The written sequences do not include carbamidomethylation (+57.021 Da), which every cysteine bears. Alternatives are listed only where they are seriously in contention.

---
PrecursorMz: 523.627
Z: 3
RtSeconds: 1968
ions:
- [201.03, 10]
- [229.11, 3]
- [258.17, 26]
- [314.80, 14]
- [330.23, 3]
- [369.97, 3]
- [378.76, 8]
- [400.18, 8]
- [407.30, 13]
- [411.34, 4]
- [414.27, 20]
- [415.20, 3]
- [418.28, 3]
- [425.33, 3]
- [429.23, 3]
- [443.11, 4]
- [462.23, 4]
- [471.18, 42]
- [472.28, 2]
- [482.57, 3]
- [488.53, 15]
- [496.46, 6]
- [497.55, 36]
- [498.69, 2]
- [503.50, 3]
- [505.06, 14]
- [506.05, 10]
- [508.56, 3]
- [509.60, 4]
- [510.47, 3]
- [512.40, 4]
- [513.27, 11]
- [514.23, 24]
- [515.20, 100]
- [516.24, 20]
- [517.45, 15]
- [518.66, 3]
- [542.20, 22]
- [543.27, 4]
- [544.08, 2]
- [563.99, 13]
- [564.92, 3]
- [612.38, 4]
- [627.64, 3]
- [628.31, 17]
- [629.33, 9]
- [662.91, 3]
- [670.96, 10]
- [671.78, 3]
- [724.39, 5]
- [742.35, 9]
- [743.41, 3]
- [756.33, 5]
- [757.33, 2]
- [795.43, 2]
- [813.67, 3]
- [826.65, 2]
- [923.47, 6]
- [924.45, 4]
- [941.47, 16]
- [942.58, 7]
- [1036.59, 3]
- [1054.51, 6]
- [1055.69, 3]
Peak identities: 418.28 y(3)+ +ENR, 515.20 y(4)+ +P, 258.17 y(4)++, 628.31 y(5)+ +L, 314.80 y(5)++, 756.33 y(6)+ +Q, 378.76 y(6)++, 414.27 y(7)++ +A, 514.23 y(9)++ +SL, 563.99 y(10)++ +V, 670.96 y(12)++ +TI, 229.11 b(2)+ +ID, 330.23 b(3)+ +T, 443.11 b(4)+ +I, 542.20 b(5)+ +V, 742.35 b(7)+ +SL, 407.30 b(8)++ +A, 941.47 b(9)+ +Q, 1054.51 b(10)+ +L, 400.18 y(3)-H2O+, 724.39 b(7)-H2O+, 795.43 b(8)-H2O+, 1036.59 b(10)-H2O+, 201.03 a(2)+, 471.18 b(9)++ or y(8)++, 516.24 y(4)+ isotope, 543.27 b(5)+ isotope, 743.41 b(7)+ isotope, 757.33 y(6)+ isotope, 942.58 b(9)+ isotope, 1055.69 b(10)+ isotope
Possible peptides:
* IDTIVSLAQLPENR	99%
Modified residues: none | Molecular formula: C68H117N19O23 | Theoretical neutral mass: 1567.8570 Da | Backbone bonds with an ion: 9 of 13 | Source protein: SAM-dependent methyltransferase (B2M23_02640, A0AAC9QRE1) | Location: 28-41 | Precursor neutral mass: 1567.859 Da

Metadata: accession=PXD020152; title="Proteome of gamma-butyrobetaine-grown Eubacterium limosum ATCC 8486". This sample is of Eubacterium limosum origin. Sample details: strain: ATCC 8486; genome: CP019962.1; material: cells; treatment: gamma-butyrobetaine as growth substrate; dose: 50 mM; medium: defined anaerobic low salt medium. The digest was prepared with trypsin. Acquisition was done on Orbitrap Fusion. Fragment tolerance: 0.5 m/z.